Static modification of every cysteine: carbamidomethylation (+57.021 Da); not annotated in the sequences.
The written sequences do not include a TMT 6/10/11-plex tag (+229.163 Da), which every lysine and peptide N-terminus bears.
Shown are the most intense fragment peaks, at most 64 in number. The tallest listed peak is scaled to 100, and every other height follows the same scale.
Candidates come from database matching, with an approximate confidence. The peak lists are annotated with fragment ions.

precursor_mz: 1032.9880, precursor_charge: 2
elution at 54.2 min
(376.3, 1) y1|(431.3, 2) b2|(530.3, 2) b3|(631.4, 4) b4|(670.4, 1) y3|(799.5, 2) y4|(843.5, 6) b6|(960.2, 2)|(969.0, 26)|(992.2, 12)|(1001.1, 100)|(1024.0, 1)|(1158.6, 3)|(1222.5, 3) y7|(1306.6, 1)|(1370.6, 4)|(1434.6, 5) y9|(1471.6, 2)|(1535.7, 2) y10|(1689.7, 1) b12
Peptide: NSVTPDM(ox)M(ox)EEMYK
Confidence: probable
Competing matches: n/a
Modifications: oxidation on M7 and oxidation on M8 | Intensity explained: 16% | Bond coverage: 7 of 12 | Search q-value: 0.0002 | Species: Homo sapiens | Observed mass: 2063.961 Da | Order not shown by the fragments: N1-S2, P5-D6, M7-E9, M11-Y12

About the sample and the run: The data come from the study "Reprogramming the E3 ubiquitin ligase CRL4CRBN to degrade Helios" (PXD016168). The biological source of the sample is Homo sapiens. Sample details: run type: fraction series; strain: Jurkat; material: cells; health: T-cell acute lymphoblastic leukemia cell line; time: 4 hours; tmt channels: vehicle (DMSO) x3, ALV1 1 µM, ALV2 1 µM; fraction: 7. The protease here was trypsin. Setup: Orbitrap Fusion Lumos, CID. Fragment masses are of low resolution, good to about 0.5 m/z.